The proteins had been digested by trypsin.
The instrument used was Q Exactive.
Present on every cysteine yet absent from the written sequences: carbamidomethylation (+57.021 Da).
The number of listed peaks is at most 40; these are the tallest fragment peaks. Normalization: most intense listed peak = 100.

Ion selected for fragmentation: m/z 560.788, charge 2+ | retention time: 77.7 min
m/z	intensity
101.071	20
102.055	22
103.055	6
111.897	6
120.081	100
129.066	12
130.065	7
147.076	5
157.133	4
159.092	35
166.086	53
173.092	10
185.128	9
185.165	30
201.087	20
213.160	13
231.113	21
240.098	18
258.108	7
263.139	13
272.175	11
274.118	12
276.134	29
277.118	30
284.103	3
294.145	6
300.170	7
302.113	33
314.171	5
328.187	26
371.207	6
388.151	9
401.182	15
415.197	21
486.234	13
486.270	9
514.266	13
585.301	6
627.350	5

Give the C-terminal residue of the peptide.
Phenylalanine (F).

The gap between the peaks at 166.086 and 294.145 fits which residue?
A difference of 128.059 is observed; it matches glutamine (Q), residue mass 128.059.

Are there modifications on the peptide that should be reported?
Negative.

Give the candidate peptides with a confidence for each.
IVDWLAEQF 99%

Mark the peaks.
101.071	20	Imm-Q
102.055	22	Imm-E
103.055	6	unknown
111.897	6	unknown
120.081	100	Imm-F
129.066	12	unknown
130.065	7	unknown
147.076	5	unknown
157.133	4	internal LA-CO
159.092	35	Imm-W
166.086	53	y1
173.092	10	internal AE-CO
185.128	9	internal LA
185.165	30	a2
201.087	20	internal AE
213.160	13	b2
231.113	21	unknown
240.098	18	internal EQ-H2O
258.108	7	internal EQ
263.139	13	unknown
272.175	11	internal WL-CO
274.118	12	internal DW-CO
276.134	29	y2-H2O
277.118	30	y2-NH3
284.103	3	unknown
294.145	6	y2
300.170	7	internal WL
302.113	33	internal DW
314.171	5	internal LAE
328.187	26	b3
371.207	6	internal WLA
388.151	9	unknown
401.182	15	internal VDW
415.197	21	internal DWL
486.234	13	internal DWLA
486.270	9	a4
514.266	13	b4
585.301	6	unknown
627.350	5	b5

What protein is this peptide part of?
Chaperone protein dnaK3 (dnaK3, P50022), residues 231 to 239; number of other genes with the same peptide: 1.

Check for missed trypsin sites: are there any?
Missed sites: 0.

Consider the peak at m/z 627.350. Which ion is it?
The signal at m/z 627.350 corresponds to b5, namely the first 5 residues (IVDWL), charge 1+.